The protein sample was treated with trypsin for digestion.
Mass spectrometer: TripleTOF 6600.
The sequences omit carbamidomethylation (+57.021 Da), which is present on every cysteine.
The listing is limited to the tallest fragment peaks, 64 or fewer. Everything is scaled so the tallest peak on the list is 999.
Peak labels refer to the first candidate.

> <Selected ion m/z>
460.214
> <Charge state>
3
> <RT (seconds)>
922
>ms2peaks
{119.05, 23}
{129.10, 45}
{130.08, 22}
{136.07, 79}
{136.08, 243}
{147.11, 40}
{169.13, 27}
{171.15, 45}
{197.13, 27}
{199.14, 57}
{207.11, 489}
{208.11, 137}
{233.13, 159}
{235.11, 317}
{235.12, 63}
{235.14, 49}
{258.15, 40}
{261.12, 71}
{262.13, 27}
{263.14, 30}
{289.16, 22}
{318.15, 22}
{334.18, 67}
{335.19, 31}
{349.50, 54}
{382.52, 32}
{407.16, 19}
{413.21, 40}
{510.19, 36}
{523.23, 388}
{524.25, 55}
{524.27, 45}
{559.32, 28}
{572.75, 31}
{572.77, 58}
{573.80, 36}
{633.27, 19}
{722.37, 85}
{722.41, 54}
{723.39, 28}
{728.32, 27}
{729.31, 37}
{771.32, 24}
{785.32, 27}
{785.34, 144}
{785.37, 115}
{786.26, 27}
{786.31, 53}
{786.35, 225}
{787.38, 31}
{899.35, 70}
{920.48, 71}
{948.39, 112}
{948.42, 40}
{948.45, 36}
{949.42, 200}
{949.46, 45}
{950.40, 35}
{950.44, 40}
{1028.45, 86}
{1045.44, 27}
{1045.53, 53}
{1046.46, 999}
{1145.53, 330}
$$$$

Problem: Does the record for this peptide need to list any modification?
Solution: None to report.

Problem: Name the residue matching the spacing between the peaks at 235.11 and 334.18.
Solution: The gap equals 99.07 and corresponds to valine (V), which has a residue mass of 99.07.

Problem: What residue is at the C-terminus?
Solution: Lysine (K)

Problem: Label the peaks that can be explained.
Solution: 147.11 (y1); 413.21 (y3); 207.11 (y3^2); 728.32 (y6); 785.34 (y7); 948.42 (y8); 1045.44 (y9); 523.23 (y9^2); 572.77 (y10^2); 235.11 (b2); 334.18 (b3); 129.10 (y1-18); 258.15 (y2-18); 524.25 (y4-18); 1028.45 (y9-17); 407.16 (int(YGGE)); 136.08 (immonium Y)

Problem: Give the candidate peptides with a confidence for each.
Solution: AYVPYGGEEHEK (confidence 0.99)

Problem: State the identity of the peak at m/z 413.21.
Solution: The ion y3 accounts for m/z 413.21: the last 3 residues (HEK), charge 1+.

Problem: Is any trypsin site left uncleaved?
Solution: Zero missed sites.

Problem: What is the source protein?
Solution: Uncharacterized protein (T265_03769, A0A074ZV21), residues 94 to 105; number of other genes with the same peptide: 2.

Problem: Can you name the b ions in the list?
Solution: b2 and b3.